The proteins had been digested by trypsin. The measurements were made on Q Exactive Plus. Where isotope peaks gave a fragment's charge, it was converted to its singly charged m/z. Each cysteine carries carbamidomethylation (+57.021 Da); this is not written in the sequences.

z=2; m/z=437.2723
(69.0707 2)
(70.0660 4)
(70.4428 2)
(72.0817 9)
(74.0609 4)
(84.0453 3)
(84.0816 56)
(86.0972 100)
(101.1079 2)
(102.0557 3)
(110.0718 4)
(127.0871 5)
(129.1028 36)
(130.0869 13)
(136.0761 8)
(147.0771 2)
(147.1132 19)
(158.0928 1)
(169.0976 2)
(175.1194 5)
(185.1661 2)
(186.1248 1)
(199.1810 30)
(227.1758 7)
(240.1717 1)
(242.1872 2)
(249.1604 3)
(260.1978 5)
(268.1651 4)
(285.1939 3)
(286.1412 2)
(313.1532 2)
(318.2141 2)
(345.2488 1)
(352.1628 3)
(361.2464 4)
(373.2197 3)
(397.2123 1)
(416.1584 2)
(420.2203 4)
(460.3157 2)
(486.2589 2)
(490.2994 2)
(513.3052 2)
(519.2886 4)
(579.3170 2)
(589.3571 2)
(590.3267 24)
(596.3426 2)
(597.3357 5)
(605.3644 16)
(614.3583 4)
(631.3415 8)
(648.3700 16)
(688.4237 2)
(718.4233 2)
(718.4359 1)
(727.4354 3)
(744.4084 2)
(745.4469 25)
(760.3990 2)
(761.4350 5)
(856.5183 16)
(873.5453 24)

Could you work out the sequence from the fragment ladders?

Converting the precursor at m/z 437.2723 (2+) to neutral mass gives 872.530 Da.

y series, read from the C-terminus, beginning at water plus a proton (19.018):
y1 147.1132: +128.0954 = K
y2 260.1978: +113.0846 = L/I
y3 361.2464: +101.0486 = T
y4 460.3157: +99.0693 = V
y5 589.3571: +129.0414 = E
y6 688.4237: +99.0666 = V
y7 745.4469: +57.0232 = G
Remainder from the last y ion to MH+: 128.09 = K

b series from the N-terminal end, starting value H+ (1.007):
b2 186.1248: +185.1175 = a gap that may be G + K (this step gives no order)
b3 285.1939: +99.0691 = V
b5 513.3052: +228.1113 = a gap that may be D + L/I, or E + V, or M + P (this step gives no order)
b6 614.3583: +101.0531 = T
b7 727.4354: +113.0771 = L/I
What remains between the final b ion and the whole peptide (MH+, less water)? 128.09 = K

The peptide comes out as KGVEVTIK, calculated mass 872.533 Da. These steps cannot tell L from I.

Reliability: 99%
Interpreted peaks: 72.08 (imm(V)), 74.06 (imm(T)), 84.05 (imm(E-18)), 84.08 (imm(K-17)), 86.10 (imm(L/I)), 101.11 (a1), 102.06 (imm(E)), 129.10 (y1-18), 130.09 (y1-17), 147.11 (y1), 169.10 (b2-17), 186.12 (b2), 242.19 (y2-18), 260.20 (y2), 268.17 (b3-17), 285.19 (b3), 286.14 (internal GVE), 361.25 (y3), 397.21 (b4-17), 460.32 (y4), 513.31 (b5), 589.36 (y5), 596.34 (b6-18), 597.34 (b6-17), 614.36 (b6), 688.42 (y6), 727.44 (b7), 745.45 (y7), 873.55 (parent)